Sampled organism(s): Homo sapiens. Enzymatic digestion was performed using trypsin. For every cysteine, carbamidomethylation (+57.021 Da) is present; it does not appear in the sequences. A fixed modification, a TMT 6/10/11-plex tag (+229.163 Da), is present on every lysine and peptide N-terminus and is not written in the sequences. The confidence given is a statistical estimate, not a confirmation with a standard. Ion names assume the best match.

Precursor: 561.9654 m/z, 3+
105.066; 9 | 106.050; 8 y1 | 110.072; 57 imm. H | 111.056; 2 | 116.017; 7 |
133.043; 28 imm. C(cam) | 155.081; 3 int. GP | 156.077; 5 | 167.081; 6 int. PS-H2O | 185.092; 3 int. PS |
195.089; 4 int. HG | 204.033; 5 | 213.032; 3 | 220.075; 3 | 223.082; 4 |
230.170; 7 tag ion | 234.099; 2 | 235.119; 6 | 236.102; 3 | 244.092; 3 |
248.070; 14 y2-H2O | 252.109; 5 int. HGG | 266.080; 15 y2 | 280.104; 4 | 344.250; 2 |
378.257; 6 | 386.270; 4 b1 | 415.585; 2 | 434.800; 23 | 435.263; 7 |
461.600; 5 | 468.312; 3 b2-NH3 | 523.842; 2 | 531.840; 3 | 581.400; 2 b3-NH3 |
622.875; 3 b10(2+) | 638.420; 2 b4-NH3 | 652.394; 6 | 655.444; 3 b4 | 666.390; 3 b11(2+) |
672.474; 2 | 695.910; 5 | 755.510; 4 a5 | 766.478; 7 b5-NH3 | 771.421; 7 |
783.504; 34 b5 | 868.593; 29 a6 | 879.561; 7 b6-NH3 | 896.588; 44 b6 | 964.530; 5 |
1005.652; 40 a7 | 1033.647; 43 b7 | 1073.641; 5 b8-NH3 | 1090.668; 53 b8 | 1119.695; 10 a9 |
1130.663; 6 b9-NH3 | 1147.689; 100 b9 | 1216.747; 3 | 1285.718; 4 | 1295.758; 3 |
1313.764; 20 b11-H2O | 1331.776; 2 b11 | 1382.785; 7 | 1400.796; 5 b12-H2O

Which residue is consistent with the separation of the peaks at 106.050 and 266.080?
The gap is 160.030, which matches cysteine (C) with carbamidomethylation, residue mass 160.031.

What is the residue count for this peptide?
14 residues.

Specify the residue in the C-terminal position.
Serine, written S.

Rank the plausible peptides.
1. RVLGQLHGGPSSCS (very strong, 99%)

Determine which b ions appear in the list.
b1, b4, b5, b6, b7, b8, b9, b10 and b11.